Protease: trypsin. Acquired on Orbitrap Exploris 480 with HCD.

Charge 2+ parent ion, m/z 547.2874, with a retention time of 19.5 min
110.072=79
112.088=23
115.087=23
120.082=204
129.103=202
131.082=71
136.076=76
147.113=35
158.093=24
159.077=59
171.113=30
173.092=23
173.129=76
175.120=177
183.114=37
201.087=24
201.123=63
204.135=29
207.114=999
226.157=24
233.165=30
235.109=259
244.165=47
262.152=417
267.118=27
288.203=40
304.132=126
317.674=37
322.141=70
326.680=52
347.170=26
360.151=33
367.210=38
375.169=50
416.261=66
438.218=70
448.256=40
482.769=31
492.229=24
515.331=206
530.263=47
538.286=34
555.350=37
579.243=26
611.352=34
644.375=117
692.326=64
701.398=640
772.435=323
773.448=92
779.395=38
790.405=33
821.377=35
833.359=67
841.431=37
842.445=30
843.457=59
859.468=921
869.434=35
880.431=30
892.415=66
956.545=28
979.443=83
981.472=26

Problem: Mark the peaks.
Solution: 175.120 y1 +R; 288.203 y2 +L; 416.261 y3 +Q; 515.331 y4 +V; 644.375 y5 +E; 701.398 y6 +G; 772.435 y7 +A; 859.468 y8 +S; 235.109 b2 +SF; 322.141 b3 +S; 579.243 b6 +AGE; 158.093 y1-NH3; 842.445 y8-NH3; 304.132 b3-H2O; 375.169 b4-H2O; 207.114 a2; 538.286 precursor-H2O 2+; 131.082 int SA-CO; 159.077 int SA; 112.088 immonium R-NH3; 120.082 immonium F

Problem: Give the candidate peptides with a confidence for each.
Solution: SFSAGEVQLR
Reliability: firm
Close rivals: nothing close
Probable co-eluting peptide: ISAELDMEGK, charge 2, m/z 546.77; its peaks: 147.113 y1; 201.123 b2; 204.135 y2; 692.326 y6; 821.377 y7; 892.415 y8; 979.443 y9